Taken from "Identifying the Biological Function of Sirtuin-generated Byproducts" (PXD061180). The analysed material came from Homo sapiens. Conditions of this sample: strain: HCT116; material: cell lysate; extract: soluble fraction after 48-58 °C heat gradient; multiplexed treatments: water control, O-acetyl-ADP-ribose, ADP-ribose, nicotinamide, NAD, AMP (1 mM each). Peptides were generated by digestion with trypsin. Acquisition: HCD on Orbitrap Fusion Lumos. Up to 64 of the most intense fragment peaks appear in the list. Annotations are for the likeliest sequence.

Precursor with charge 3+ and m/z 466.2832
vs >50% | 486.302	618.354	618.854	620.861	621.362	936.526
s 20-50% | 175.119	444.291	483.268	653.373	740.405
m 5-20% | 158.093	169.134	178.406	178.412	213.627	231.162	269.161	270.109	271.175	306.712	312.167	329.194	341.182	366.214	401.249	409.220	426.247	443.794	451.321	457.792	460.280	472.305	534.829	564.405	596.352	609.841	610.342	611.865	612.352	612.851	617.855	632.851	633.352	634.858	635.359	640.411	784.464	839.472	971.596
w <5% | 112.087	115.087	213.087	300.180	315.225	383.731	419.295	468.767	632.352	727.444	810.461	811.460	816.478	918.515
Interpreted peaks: 175.119 [y1] | 329.194 [y3] | 426.247 [y4] | 213.627 [y4^2+] | 483.268 [y5] | 596.352 [y6] | 653.373 [y7] | 740.405 [y8] | 839.472 [y9] | 936.526 [y10] | 468.767 [y10^2+] | 231.162 [b1^2+] | 401.249 [b5^2+] | 457.792 [b6^2+] | 971.596 [b7] | 486.302 [b7^2+] | 534.829 [b8^2+] | 611.865 [b10^2+] | 158.093 [y1-NH3] | 312.167 [y3-NH3] | 409.220 [y4-NH3] | 918.515 [y10-H2O] | 271.175 [b2-NH3^2+] | 640.411 [b3-NH3] | 727.444 [b4-NH3] | 784.464 [b5-NH3] | 460.280 [precursor-H2O^3+] | 341.182 [internal PVSG] | 112.087 [imm. R-NH3]
Best candidate: [TMTpro]-RPVSGLGPPGR
Estimated probability: 0.99
Competing matches: none in contention
Modifications: a TMTpro tag on the N-terminus; Formula: C55[13C]7H106N18[15N]2O16; Precursor mass error: +0.5 ppm; Matched intensity: 49%; Protein's organism: Homo sapiens; Neutral mass: 1395.828 Da; Residues whose order the peaks leave open: P9-G10